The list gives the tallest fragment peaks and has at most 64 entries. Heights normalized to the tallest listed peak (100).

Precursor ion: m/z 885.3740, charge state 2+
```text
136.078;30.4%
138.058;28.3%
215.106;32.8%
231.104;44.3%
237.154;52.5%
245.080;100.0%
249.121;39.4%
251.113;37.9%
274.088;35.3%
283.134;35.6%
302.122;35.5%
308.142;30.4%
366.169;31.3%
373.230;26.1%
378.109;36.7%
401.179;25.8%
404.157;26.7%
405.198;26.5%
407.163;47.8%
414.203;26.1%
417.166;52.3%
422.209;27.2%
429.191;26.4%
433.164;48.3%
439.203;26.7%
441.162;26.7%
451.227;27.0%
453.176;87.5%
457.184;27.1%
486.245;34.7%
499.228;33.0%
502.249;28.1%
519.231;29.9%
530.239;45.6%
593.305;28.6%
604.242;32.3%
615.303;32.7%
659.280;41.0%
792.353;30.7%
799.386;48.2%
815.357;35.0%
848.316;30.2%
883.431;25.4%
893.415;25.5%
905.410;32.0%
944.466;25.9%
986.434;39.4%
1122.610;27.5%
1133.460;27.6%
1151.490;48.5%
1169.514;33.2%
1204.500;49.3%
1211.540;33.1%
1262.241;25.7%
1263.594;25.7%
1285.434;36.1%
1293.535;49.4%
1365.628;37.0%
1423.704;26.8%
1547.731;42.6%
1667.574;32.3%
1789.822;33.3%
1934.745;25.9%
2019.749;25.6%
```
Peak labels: 378.109 y_3 +DED; 417.166 b_4; 530.239 b_5 +L; 659.280 b_6 +E; 1151.490 b_10; 1293.535 b_12 +AA; 245.080 y_2-H2O; 1133.460 b_10-H2O; 1204.500 b_11-H2O; 502.249 a_5; 429.191 internal EADL
Top hit: TEADLEDFTEAAVDED
Est. probability: 0.90
Calculated monoisotopic mass: 1768.7163 Da; Mass error: +9.7 ppm; Bonds covered: 6 of 15; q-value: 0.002; Protein match: Amyloid beta precursor like protein 2 (APLP2, Q06481); Precursor neutral mass: 1768.733 Da; Stretches of unproven order: T1-D4, D7-E10, D14-D16

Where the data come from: Sample: Homo sapiens. HLA-DQ affinity purification with SPVL3 antibody from cell pellets, acid elution, offline C18 RP-HPLC fractionation at pH 2 (2-min fractions), with iRT peptides added; nanoLC C18 gradient, TripleTOF 5600, positive mode IDA with CID. The sample: run type: fraction series; strain: IHW09004; material: HLA-homozygous B lymphoblastoid cells; medium: RPMI with 15% fetal bovine serum and sodium pyruvate; extract: HLA-DQ-bound peptides (SPVL3 antibody affinity eluate); fraction: RP-HPLC fraction 23. No protease was added before measurement. Mass spectrometer used: TripleTOF 5600.